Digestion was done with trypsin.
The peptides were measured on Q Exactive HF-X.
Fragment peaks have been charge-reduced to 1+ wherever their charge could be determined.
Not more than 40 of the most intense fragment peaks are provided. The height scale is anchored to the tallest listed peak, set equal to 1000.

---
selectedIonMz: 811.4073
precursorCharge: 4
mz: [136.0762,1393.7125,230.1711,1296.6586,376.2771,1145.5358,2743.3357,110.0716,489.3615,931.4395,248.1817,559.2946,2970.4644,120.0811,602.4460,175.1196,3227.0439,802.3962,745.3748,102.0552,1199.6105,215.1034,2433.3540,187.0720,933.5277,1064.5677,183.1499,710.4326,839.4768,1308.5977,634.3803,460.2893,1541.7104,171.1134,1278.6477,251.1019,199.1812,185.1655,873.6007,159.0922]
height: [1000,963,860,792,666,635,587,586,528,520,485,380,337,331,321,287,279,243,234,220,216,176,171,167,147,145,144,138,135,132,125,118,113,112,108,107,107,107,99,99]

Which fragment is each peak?
175.12 is y1+, 460.29 is y4+, 710.43 is y6+, 839.48 is y7+, 1199.61 is y11+, 1296.66 is y12+, 1393.71 is y13+, 559.29 is b3+, 745.37 is b4+, 802.40 is b5+, 931.44 is b6+, 1145.54 is b8+, 1308.60 is b9+, 1278.65 is y12-H2O+, 187.07 is internal GE, 215.10 is internal VD, 102.06 is immonium E, 110.07 is immonium H, 136.08 is immonium Y, 159.09 is immonium W, 230.17 is tag ion

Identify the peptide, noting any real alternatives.
[+229.1629]-DVDWGEVDYLIVDTPPGTSDEHLSVVR
Match confidence: 99%

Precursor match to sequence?
From the calculated m/z, 811.4068, an error of +0.6 ppm follows.

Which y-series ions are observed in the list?
y1, y4, y6, y7, y11, y12 and y13.